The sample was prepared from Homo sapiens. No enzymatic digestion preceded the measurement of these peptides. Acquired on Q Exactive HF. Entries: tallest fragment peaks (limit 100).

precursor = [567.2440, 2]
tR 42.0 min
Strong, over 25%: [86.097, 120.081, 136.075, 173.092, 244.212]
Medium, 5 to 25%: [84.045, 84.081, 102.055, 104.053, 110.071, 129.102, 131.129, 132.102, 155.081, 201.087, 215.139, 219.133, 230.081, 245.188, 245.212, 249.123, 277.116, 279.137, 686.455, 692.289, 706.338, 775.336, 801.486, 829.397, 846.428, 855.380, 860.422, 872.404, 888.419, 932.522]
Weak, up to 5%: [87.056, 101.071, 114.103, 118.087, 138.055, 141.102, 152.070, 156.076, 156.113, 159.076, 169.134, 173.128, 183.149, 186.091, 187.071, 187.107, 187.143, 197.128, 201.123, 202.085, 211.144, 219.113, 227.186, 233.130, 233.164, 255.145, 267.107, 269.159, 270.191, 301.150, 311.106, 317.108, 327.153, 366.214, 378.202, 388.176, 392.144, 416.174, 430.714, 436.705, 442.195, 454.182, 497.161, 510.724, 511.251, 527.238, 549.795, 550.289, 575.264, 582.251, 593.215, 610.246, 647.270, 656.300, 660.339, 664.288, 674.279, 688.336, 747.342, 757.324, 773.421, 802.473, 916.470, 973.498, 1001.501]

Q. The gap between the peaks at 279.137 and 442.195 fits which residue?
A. The gap equals 163.058 and corresponds to tyrosine (Y), which has a residue mass of 163.063.

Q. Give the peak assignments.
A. y_1 (132.102); y_2 (279.137); y_3 (442.195); b_2 (277.116); b_3 (392.144); b_5 (593.215); b_6 (692.289); y_2-64 (215.139); y_3-64 (378.202); b_6-18 (674.279); a_2 (249.123); a_6 (664.288); internal SNV (301.150); internal DSN (317.108); internal DSNV (416.174); imm(E-18) (84.045); imm(L/I) (86.097); imm(N) (87.056); imm(E) (102.055); imm(M) (104.053); imm(F) (120.081); imm(Y) (136.075)

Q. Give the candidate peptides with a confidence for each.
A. FEDSNVYM[Oxidation]L
How sure: 98%

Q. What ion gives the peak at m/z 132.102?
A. m/z 132.102 = y_1; the last residue (L), charge 1+.